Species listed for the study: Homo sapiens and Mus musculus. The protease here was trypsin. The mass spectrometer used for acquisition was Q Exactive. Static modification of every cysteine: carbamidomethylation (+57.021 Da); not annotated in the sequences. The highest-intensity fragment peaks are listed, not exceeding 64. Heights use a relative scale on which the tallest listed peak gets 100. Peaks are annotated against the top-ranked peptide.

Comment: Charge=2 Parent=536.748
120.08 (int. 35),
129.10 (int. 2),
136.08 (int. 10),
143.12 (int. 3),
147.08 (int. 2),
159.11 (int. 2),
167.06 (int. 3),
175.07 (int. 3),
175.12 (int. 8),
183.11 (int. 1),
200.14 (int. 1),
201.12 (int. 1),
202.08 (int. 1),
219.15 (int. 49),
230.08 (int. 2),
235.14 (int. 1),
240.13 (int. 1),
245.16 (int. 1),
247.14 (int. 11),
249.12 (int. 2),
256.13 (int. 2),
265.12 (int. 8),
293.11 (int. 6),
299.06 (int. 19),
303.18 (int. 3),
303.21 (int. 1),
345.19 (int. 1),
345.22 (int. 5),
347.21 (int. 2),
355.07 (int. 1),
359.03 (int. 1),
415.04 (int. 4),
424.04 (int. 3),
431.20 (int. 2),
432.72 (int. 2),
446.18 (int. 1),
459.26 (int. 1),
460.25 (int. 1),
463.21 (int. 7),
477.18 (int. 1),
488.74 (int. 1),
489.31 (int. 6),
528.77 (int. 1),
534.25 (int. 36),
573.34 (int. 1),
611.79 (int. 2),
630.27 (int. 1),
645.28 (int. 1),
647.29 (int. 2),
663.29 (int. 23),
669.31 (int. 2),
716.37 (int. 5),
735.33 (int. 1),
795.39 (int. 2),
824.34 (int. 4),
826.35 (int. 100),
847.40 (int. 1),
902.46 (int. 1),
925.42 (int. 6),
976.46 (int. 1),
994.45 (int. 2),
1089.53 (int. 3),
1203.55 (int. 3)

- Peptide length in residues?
  9 residues in total.

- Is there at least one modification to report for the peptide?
  Negative.

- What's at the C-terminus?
  Arginine (R)

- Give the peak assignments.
  136.08 (imm. Y) | 175.12 (y1) | 219.15 (a2) | 247.14 (b2) | 265.12 (internal YE-CO) | 293.11 (internal YE) | 303.18 (y3) | 446.18 (y4-NH3) | 463.21 (y4) | 534.25 (y5) | 645.28 (y6-H2O) | 663.29 (y6) | 826.35 (y7) | 925.42 (y8)

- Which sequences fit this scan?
  FVYEACGAR - 0.99

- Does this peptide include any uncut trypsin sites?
  No missed cleavages.

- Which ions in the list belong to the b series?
  b2.